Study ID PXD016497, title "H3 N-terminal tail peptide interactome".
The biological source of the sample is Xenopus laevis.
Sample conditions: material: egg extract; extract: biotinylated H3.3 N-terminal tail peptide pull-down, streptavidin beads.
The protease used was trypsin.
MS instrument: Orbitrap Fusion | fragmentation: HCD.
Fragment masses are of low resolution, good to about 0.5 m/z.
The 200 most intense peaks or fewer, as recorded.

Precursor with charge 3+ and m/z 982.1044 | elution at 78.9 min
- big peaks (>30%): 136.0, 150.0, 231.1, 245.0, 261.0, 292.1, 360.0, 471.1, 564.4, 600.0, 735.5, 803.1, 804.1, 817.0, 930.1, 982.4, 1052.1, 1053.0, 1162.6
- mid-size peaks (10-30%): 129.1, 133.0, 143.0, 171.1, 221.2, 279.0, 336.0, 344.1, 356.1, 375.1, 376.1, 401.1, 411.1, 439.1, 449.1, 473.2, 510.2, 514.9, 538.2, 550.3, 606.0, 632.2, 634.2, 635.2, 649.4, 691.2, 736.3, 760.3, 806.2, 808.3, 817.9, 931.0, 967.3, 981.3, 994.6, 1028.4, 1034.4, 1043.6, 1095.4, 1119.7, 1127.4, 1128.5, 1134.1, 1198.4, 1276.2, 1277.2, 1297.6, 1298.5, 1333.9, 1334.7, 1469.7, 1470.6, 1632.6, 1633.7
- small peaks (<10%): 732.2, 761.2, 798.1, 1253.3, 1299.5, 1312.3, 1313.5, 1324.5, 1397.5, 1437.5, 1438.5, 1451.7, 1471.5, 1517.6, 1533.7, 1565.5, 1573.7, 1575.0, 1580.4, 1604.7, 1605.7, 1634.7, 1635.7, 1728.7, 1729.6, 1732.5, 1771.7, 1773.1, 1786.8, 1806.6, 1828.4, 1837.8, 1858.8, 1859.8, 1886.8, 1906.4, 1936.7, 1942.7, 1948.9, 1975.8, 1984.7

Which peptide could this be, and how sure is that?
YGAFVKPQHVAVGDYPEEDYGLDDEM - 99%

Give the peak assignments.
  136.0 immonium Y
  150.0 y1
  221.2 b2
  261.0 y2-18
  279.0 y2
  292.1 b3
  411.1 a4
  439.1 b4
  514.9 b9^2+
  538.2 b5
  564.4 b10^2+
  600.0 b11^2+
  649.4 b12^2+
  735.5 b14^2+
  803.1 y21^3+
  817.0 b15^2+
  930.1 b17^2+
  994.6 b18^2+
  1028.4 b9
  1052.1 b19^2+
  1127.4 b10
  1128.5 b10 iso1
  1253.3 y22^2+
  1276.2 b23^2+
  1297.6 b12
  1298.5 b12 iso1
  1324.5 b24-18^2+
  1333.9 b24^2+
  1451.7 b14-18
  1469.7 b14
  1470.6 b14 iso1
  1604.7 a15

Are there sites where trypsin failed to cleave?
It has none.

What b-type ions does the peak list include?
b2, b3, b4, b5, b9, b10, b11, b12, b14, b15, b17, b18, b19, b23 and b24.

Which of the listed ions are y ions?
y1, y2, y21 and y22.

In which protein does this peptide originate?
MGC132396 protein (tbcb.S, Q3KPK1), residues 221 to 246.